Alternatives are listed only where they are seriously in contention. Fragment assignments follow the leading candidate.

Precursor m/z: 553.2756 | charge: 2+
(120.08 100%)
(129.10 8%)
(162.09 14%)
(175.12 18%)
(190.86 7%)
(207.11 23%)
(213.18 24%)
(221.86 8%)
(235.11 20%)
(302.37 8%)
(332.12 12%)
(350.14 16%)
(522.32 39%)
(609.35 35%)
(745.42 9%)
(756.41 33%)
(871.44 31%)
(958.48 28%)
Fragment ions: y1 +R = 175.12, y4 +PLH = 522.32, y5 +S = 609.35, y6 +F = 756.41, y7 +D = 871.44, y8 +S = 958.48, b2 +FS = 235.11, b3 +D = 350.14, b3-H2O = 332.12, a2 = 207.11, F immonium = 120.08
Peptide: FSDFSPLHR
Confidence: near certain
Competing matches: none close
Modified residues: none
Molecular formula: C51H72N14O14
Calculated monoisotopic mass: 1104.5352 Da
Matched intensity: 82%
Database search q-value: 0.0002
Protein: Threonine--tRNA ligase, mitochondrial (MST1, P07236)
Observed mass: 1104.537 Da

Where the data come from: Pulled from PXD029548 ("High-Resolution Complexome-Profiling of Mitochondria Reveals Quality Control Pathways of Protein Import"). Biological source: Saccharomyces cerevisiae. Experimental condition: material: isolated mitochondria; extract: digitonin-solubilised protein complexes, blue native gel slice; fraction: gel slice 113. Proteolytic enzyme: trypsin. The instrument used was Orbitrap Exploris 480.